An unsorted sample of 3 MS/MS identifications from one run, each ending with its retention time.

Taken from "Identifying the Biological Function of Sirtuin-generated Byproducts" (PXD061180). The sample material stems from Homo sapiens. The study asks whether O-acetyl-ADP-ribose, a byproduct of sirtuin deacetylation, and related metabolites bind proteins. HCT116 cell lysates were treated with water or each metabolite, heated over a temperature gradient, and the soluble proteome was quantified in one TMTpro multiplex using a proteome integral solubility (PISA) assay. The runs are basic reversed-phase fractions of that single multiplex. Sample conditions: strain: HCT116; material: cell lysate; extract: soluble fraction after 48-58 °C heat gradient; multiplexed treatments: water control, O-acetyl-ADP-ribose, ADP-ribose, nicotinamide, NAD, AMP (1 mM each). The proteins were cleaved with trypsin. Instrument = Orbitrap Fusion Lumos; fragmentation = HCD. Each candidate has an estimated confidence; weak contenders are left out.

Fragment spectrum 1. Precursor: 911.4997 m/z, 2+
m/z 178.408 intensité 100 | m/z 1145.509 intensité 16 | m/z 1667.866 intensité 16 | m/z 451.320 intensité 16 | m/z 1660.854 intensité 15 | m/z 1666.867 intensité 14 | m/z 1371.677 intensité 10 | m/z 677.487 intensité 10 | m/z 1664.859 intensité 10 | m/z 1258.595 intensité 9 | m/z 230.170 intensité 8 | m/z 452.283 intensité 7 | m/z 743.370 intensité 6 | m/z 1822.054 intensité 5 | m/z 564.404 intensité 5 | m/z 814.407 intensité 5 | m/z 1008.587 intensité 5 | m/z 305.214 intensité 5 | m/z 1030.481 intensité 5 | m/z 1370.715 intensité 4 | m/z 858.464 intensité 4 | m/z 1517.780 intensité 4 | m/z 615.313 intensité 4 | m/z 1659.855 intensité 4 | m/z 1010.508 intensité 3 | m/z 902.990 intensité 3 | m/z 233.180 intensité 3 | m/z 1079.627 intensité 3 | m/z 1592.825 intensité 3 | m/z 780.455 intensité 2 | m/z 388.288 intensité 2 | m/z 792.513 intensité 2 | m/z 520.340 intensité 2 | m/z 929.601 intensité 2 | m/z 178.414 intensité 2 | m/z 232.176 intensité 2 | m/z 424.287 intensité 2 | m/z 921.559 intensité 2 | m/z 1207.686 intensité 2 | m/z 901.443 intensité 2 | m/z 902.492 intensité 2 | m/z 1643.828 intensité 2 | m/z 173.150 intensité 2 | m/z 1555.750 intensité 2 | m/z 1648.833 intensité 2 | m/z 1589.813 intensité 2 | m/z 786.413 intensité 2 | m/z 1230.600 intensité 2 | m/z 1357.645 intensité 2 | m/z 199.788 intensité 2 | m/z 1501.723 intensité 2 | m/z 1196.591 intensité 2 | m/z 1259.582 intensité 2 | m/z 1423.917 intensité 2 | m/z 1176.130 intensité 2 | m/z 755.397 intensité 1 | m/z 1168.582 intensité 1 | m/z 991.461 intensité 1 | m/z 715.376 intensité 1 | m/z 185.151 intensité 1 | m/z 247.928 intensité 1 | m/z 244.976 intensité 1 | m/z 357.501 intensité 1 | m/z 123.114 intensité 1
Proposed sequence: (tmtpro)-FM(diox)QASEDLLK(tmtpro) - strong, 90%
Annotated peaks: 305.214 (cleaved tag), 424.287 (a1), 451.320 (y1), 452.283 (b1), 564.404 (y2), 615.313 (b2), 677.487 (y3), 715.376 (a3), 743.370 (b3), 786.413 (a4), 792.513 (y4), 814.407 (b4), 901.443 (b5), 902.492 (prec-H2O++), 902.990 (prec-NH3++), 921.559 (y5), 1008.587 (y6), 1030.481 (b6), 1079.627 (y7), 1145.509 (b7), 1207.686 (y8), 1230.600 (a8), 1258.595 (b8), 1370.715 (y9), 1371.677 (b9)
tR = 57.0 min

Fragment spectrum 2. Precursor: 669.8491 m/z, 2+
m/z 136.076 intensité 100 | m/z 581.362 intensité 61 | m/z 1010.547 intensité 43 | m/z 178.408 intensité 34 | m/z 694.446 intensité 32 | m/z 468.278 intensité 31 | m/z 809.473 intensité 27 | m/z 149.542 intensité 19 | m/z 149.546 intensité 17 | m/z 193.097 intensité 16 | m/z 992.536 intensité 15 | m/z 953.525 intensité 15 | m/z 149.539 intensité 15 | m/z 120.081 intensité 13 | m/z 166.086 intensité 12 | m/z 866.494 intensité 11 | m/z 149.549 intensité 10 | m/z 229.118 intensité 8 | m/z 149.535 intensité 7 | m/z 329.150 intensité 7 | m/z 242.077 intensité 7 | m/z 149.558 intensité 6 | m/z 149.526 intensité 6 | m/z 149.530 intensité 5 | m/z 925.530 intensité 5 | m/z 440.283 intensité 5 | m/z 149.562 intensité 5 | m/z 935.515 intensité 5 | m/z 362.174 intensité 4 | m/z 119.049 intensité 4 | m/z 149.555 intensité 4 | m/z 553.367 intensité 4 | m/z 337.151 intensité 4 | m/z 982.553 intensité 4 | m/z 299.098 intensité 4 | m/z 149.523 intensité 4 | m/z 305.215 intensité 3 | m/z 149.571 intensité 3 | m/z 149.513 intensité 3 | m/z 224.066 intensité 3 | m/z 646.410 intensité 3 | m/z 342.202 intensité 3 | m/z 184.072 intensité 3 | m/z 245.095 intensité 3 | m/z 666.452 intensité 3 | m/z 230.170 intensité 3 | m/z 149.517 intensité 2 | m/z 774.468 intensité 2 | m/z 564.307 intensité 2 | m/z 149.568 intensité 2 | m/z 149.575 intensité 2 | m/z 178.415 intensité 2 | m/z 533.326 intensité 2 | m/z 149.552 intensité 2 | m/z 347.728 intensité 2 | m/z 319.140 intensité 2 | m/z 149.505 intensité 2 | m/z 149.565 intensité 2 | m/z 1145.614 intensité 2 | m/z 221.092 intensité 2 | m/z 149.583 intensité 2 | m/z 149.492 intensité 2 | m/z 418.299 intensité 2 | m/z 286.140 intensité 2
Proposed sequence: (tmtpro)-YILDGSGYF - very strong, 99%
Annotated peaks: 120.081 (imm. F), 136.076 (imm. Y), 166.086 (y1), 193.097 (GY-CO internal), 221.092 (GY internal), 229.118 (LD internal), 286.140 (LDG internal), 305.215 (cleaved tag), 329.150 (y2), 342.202 (ILD internal), 440.283 (a1), 468.278 (b1), 553.367 (a2), 581.362 (b2), 666.452 (a3), 694.446 (b3), 809.473 (b4), 866.494 (b5), 925.530 (a6), 935.515 (b6-H2O), 953.525 (b6), 982.553 (a7), 992.536 (b7-H2O), 1010.547 (b7)
tR = 80.0 min

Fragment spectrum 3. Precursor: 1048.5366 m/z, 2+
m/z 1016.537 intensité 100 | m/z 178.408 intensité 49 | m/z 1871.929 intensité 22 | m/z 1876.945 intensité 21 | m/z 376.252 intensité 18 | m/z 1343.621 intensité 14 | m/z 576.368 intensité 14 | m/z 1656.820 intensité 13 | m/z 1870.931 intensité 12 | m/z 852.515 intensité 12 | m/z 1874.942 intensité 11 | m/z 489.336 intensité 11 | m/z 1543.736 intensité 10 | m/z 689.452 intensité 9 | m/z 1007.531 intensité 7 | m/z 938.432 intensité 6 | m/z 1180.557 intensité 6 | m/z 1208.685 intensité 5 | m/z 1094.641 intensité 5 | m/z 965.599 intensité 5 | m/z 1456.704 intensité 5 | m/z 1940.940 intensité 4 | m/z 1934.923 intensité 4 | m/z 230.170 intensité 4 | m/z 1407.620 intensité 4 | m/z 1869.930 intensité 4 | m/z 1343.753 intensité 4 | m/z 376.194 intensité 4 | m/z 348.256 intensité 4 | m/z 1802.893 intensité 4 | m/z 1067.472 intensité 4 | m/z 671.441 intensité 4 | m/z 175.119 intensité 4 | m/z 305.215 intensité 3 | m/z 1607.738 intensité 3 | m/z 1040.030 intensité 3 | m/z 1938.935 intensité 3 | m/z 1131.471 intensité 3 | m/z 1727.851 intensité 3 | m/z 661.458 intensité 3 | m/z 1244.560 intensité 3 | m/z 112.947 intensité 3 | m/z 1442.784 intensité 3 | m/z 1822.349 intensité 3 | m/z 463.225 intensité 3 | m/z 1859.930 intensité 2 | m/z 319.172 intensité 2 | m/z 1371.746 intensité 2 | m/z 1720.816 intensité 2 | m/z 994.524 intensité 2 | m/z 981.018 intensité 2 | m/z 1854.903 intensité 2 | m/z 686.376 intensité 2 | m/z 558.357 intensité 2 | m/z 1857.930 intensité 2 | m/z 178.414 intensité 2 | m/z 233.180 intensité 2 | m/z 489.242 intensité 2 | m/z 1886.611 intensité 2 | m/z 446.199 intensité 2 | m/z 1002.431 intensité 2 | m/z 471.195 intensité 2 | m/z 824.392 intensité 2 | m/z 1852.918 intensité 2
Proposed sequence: (tmtpro)-ALSIYLENYATSM(ox)GSR - very strong, 99%
Annotated peaks: 175.119 (y1), 305.215 (cleaved tag), 319.172 (y3), 348.256 (a1), 376.252 (b1), 489.242 (y5-CH4SO), 489.336 (b2), 558.357 (b3-H2O), 576.368 (b3), 661.458 (a4), 671.441 (b4-H2O), 689.452 (b4), 824.392 (y8-CH4SO), 852.515 (b5), 938.432 (y9-CH4SO), 965.599 (b6), 1002.431 (y9), 1016.537 (prec-CH4SO++), 1040.030 (prec-NH3++), 1067.472 (y10-CH4SO), 1094.641 (b7), 1131.471 (y10), 1180.557 (y11-CH4SO), 1208.685 (b8), 1244.560 (y11), 1343.621 (y12-CH4SO), 1343.753 (a9), 1371.746 (b9), 1407.620 (y12), 1442.784 (b10), 1456.704 (y13-CH4SO), 1543.736 (y14-CH4SO), 1607.738 (y14), 1656.820 (y15-CH4SO), 1720.816 (y15)
tR = 66.4 min